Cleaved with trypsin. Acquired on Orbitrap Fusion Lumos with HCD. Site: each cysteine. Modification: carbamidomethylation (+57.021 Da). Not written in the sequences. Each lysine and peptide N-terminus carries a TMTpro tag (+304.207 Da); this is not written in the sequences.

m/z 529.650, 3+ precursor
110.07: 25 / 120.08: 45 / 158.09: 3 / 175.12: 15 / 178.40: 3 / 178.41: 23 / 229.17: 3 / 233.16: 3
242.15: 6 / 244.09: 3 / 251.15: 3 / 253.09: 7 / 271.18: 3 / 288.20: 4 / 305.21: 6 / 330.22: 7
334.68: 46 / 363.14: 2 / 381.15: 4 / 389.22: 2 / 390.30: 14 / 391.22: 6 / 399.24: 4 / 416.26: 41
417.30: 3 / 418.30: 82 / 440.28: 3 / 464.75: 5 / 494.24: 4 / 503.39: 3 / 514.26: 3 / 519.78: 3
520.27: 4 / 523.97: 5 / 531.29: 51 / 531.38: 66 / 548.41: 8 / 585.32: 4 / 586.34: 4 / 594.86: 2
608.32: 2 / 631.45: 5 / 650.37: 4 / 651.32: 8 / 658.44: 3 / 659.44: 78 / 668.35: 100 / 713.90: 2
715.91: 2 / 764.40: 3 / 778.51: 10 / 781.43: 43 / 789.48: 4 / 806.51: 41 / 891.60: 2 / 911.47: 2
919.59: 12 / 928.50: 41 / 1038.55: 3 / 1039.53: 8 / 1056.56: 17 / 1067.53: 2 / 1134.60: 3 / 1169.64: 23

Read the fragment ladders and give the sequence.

In neutral form, the 3+ precursor at m/z 529.650 has a mass of 1585.928 Da.

Start at 19.018 (water plus a proton) and follow the y series from the C-terminus:
y1 175.12: +156.10 = R
y2 288.20: +113.08 = L/I
y3 416.26: +128.06 = Q
y4 531.29: +115.03 = D
y5 668.35: +137.06 = H
y6 781.43: +113.08 = L/I
y7 928.50: +147.07 = F
y8 1056.56: +128.06 = Q
y9 1169.64: +113.08 = L/I
The whole peptide (MH+) lies 417.30 above the last y ion, matching L/I with the terminal +304.21

The b ladder begins at 1.007 (a proton) and is read from the N-terminus:
b1 418.30: +417.29 = L/I with the terminal +304.21
b2 531.38: +113.08 = L/I
b3 659.44: +128.06 = Q
b4 806.51: +147.07 = F
b5 919.59: +113.08 = L/I

The matching peptide is IIQFLHDQLR; 1585.927 Da is its calculated mass. The mass differences alone cannot distinguish L from I.

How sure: 99%
Fragment ions:
175.12,y1+
288.20,y2+
416.26,y3+
531.29,y4+
668.35,y5+
334.68,y5++
781.43,y6+
391.22,y6++
928.50,y7+
464.75,y7++
1056.56,y8+
1169.64,y9+
585.32,y9++
418.30,b1+
531.38,b2+
659.44,b3+
806.51,b4+
919.59,b5+
586.34,b7++
650.37,b8++
158.09,y1-NH3+
271.18,y2-NH3+
399.24,y3-NH3+
514.26,y4-NH3+
651.32,y5-NH3+
764.40,y6-NH3+
911.47,y7-NH3+
1038.55,y8-H2O+
1039.53,y8-NH3+
519.78,y8-H2O++
520.27,y8-NH3++
789.48,b4-NH3+
390.30,a1+
503.39,a2+
631.45,a3+
778.51,a4+
891.60,a5+
523.97,precursor-NH3+++
242.15,int. IQ
244.09,int. DQ
251.15,int. LH
253.09,int. HD
381.15,int. HDQ
389.22,int. IQF
494.24,int. LHDQ
110.07,Imm-H
120.08,Imm-F
305.21,cleaved tag